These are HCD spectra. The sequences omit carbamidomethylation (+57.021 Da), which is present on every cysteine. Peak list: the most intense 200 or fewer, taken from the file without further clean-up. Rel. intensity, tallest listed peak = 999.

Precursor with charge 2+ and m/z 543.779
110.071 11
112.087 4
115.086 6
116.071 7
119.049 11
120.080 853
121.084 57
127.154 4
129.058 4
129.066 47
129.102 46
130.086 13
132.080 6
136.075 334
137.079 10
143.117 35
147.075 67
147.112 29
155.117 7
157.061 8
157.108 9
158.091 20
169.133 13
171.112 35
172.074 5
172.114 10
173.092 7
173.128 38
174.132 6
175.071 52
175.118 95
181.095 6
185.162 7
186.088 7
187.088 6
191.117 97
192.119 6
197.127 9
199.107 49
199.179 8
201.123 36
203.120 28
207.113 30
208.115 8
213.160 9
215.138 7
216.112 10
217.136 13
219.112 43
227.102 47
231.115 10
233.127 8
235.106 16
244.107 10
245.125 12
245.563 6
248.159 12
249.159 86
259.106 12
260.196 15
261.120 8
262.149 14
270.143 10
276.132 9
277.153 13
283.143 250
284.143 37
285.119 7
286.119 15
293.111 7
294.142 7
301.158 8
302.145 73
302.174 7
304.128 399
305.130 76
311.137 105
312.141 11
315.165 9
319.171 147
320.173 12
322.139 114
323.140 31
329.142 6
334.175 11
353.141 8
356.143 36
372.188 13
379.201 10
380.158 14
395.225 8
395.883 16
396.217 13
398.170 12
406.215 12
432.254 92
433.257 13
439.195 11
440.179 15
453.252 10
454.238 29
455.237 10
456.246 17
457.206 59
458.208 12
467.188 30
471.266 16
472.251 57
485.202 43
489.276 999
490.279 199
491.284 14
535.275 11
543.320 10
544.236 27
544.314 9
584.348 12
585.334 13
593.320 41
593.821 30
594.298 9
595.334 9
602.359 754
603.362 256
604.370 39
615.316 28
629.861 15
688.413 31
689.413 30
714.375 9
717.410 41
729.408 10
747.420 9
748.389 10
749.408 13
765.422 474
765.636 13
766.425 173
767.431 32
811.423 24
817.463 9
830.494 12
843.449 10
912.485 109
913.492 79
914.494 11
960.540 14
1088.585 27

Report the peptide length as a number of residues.
10 amino acid residues.

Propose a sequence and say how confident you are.
1. SSFYIGLGSR: 0.99

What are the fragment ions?
- 489.276: y5
- 120.080: Imm-F
- 602.359: y6
- 765.422: y7
- 304.128: b3-H2O
- 136.075: Imm-Y
- 603.362: y6 iso1
- 283.143: internal-FY-CO
- 490.279: y5 iso1
- 766.425: y7 iso1
- 319.171: y3
- 322.139: b3
- 912.485: y8
- 311.137: internal-FY
- 175.118: y1
- 432.254: y4
- 249.159: internal-YI-CO
- 913.492: y8 iso1
- 305.130: b3-H2O iso1
- 302.145: y3-NH3
- 147.075: a2
- 457.206: a4
- 472.251: y5-NH3
- 121.084: Imm-F iso1
- 175.071: b2
- 485.202: b4
- 604.370: y6 iso2
- 284.143: internal-FY-CO iso1
- 171.112: internal-IG
- 143.117: internal-IG-CO
- 767.431: y7 iso2
- 323.140: b3 iso1
- 467.188: b4-H2O
- 207.113: internal-SF-CO
- 158.091: y1-NH3
- 471.266: y5-H2O
- 235.106: internal-SF
- 380.158: internal-SFY-H2O
- 262.149: y2
- 491.284: y5 iso2
- 585.334: y6-NH3
- 277.153: internal-YI
- 433.257: y4 iso1
- 320.173: y3 iso1
- 398.170: internal-SFY
- 458.208: a4 iso1
- 245.125: y2-NH3
- 584.348: y6-H2O
- 914.494: y8 iso2
- 312.141: internal-FY iso1
- 334.175: internal-YIG
- 172.114: internal-IG iso1
- 137.079: Imm-Y iso1
- 748.389: y7-NH3
- 157.108: y1-H2O
- 315.165: internal-GLGS
- 208.115: internal-SF-CO iso1
- 157.061: b2-H2O
- 301.158: y3-H2O
- 294.142: a3
- 112.087: Imm-R-NH3

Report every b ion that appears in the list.
b2, b3 and b4.

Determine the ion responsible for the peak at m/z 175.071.
The ion b2 accounts for m/z 175.071: the first 2 residues (SS), charge 1+.